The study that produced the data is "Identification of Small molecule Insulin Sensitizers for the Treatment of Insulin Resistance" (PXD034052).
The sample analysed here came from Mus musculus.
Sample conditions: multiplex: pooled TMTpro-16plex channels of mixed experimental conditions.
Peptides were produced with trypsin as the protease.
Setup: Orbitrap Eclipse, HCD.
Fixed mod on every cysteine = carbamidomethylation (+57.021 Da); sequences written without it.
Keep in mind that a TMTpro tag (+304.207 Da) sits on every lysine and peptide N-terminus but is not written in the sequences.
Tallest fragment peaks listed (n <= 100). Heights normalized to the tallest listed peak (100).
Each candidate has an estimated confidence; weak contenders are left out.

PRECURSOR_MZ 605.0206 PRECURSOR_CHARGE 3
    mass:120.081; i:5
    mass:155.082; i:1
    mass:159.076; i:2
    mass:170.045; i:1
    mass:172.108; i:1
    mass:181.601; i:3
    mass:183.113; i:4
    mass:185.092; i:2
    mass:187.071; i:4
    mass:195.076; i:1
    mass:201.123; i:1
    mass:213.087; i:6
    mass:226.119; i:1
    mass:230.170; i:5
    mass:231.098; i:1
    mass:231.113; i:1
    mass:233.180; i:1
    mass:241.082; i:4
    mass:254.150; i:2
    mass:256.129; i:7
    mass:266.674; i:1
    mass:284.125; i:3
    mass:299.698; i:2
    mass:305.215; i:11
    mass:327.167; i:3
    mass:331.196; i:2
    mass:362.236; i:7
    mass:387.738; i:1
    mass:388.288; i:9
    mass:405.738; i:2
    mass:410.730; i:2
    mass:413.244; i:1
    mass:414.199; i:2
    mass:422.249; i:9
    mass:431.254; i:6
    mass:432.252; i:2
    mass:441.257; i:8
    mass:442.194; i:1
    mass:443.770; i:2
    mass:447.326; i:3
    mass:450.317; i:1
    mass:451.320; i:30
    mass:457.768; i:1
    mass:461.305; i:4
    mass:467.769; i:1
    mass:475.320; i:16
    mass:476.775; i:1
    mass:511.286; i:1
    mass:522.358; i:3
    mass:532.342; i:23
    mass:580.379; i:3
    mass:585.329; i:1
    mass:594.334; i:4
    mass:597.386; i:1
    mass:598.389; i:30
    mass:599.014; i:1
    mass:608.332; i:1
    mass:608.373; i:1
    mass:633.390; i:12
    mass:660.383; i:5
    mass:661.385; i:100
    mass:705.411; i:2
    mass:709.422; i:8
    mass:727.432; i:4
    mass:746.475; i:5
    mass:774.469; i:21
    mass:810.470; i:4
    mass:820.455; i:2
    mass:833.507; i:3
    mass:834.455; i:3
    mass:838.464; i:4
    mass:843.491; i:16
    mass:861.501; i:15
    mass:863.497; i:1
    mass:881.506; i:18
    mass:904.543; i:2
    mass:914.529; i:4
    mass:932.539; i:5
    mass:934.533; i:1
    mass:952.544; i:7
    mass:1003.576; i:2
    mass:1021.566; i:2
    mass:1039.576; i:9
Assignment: GLGEISAAT[-18.0106]EFK [0.90]
Elemental formula: C70[13C]14H135N15[15N]4O24
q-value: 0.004
Precursor neutral mass: 1812.040 Da
Order taken from the database: none
Assignments:
| m/z | ion |
|---|---|
| 451.320 | y1 |
| 598.389 | y2 |
| 299.698 | y2^2+ |
| 727.432 | y3 |
| 810.470 | y4 |
| 405.738 | y4^2+ |
| 881.506 | y5 |
| 441.257 | y5^2+ |
| 952.544 | y6 |
| 476.775 | y6^2+ |
| 1039.576 | y7 |
| 362.236 | b1 |
| 475.320 | b2 |
| 532.342 | b3 |
| 661.385 | b4 |
| 774.469 | b5 |
| 861.501 | b6 |
| 932.539 | b7 |
| 1003.576 | b8 |
| 580.379 | y2-H2O |
| 709.422 | y3-H2O |
| 863.497 | y5-H2O |
| 432.252 | y5-H2O^2+ |
| 934.533 | y6-H2O |
| 467.769 | y6-H2O^2+ |
| 1021.566 | y7-H2O |
| 511.286 | y7-H2O^2+ |
| 843.491 | b6-H2O |
| 914.529 | b7-H2O |
| 447.326 | a2 |
| 633.390 | a4 |
| 746.475 | a5 |
| 833.507 | a6 |
| 904.543 | a7 |
| 599.014 | p-H2O^3+ |
| 155.082 | int AT[-18.0106] |
| 159.076 | int SA |
| 183.113 | int IS-H2O |
| 185.092 | int T[-18.0106]E-CO |
| 187.071 | int GE |
| 195.076 | int T[-18.0106]E-H2O |
| 201.123 | int IS |
| 213.087 | int T[-18.0106]E |
| 226.119 | int AAT[-18.0106] |
| 284.125 | int AT[-18.0106]E |
| 120.081 | imm(F) |
| 305.215 | cleaved tag |